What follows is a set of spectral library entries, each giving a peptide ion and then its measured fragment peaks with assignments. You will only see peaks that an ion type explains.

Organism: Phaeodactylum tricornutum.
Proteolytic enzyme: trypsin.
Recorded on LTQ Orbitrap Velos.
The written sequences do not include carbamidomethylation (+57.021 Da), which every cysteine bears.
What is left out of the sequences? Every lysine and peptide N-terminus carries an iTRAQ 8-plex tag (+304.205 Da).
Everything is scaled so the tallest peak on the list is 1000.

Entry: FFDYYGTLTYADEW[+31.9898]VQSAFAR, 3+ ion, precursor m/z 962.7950
moz: 136.076, relInt: 1000, assignment: imm(Y) / moz: 159.092, relInt: 106, assignment: imm(W) / moz: 175.119, relInt: 350, assignment: y1 / moz: 245.079, relInt: 95, assignment: int DE / moz: 246.157, relInt: 128, assignment: y2
moz: 305.211, relInt: 181, assignment: cleaved tag / moz: 350.133, relInt: 109, assignment: int YAD / moz: 393.224, relInt: 152, assignment: y3 / moz: 452.280, relInt: 248, assignment: b1 / moz: 464.262, relInt: 134, assignment: y4
moz: 551.293, relInt: 251, assignment: y5 / moz: 599.354, relInt: 100, assignment: b2 / moz: 679.352, relInt: 472, assignment: y6 / moz: 714.376, relInt: 376, assignment: b3 / moz: 778.420, relInt: 350, assignment: y7
moz: 877.435, relInt: 299, assignment: b4 / moz: 996.494, relInt: 101, assignment: y8 / moz: 1040.505, relInt: 143, assignment: b5 / moz: 1097.514, relInt: 193, assignment: b6 / moz: 1180.564, relInt: 167, assignment: b7-H2O
moz: 1198.567, relInt: 139, assignment: b7 / moz: 1240.556, relInt: 194, assignment: y10 / moz: 1311.595, relInt: 230, assignment: y11 / moz: 1474.673, relInt: 117, assignment: y12
Confidence: strong, 90%

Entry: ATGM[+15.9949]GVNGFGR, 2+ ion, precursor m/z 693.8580
moz: 112.087, relInt: 129, assignment: imm(R-NH3) / moz: 158.092, relInt: 214, assignment: y1-NH3 / moz: 175.119, relInt: 477, assignment: y1 / moz: 215.114, relInt: 212, assignment: y2-NH3 / moz: 305.210, relInt: 190, assignment: cleaved tag
moz: 348.252, relInt: 119, assignment: a1 / moz: 376.246, relInt: 881, assignment: b1 / moz: 436.230, relInt: 257, assignment: y4 / moz: 533.245, relInt: 186, assignment: y5-NH3 / moz: 534.311, relInt: 162, assignment: b3
moz: 550.272, relInt: 308, assignment: y5 / moz: 661.858, relInt: 891, assignment: parent-CH4SO++ / moz: 674.372, relInt: 194, assignment: b5-CH4SO / moz: 706.364, relInt: 576, assignment: y7 / moz: 789.401, relInt: 157, assignment: y8-CH4SO
moz: 846.419, relInt: 559, assignment: y9-CH4SO / moz: 947.467, relInt: 1000, assignment: y10-CH4SO
Confidence: very strong, 99%

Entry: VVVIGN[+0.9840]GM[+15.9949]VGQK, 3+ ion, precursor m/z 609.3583
moz: 157.097, relInt: 94, assignment: int VG / moz: 305.208, relInt: 198, assignment: cleaved tag / moz: 320.091, relInt: 122, assignment: int N[+0.9840]GM[+15.9949] / moz: 377.113, relInt: 113, assignment: int GN[+0.9840]GM[+15.9949] / moz: 404.277, relInt: 463, assignment: b1
moz: 451.315, relInt: 659, assignment: y1 / moz: 503.346, relInt: 732, assignment: b2 / moz: 562.347, relInt: 124, assignment: y2-NH3 / moz: 574.420, relInt: 88, assignment: a3 / moz: 579.378, relInt: 171, assignment: y2
moz: 602.414, relInt: 1000, assignment: b3 / moz: 619.369, relInt: 101, assignment: y3-NH3 / moz: 636.394, relInt: 920, assignment: y3 / moz: 715.497, relInt: 443, assignment: b4 / moz: 735.461, relInt: 276, assignment: y4
moz: 772.517, relInt: 227, assignment: b5 / moz: 944.566, relInt: 340, assignment: b7 / moz: 1091.604, relInt: 197, assignment: b8 / moz: 1111.557, relInt: 83, assignment: y8
Confidence: strong, 95%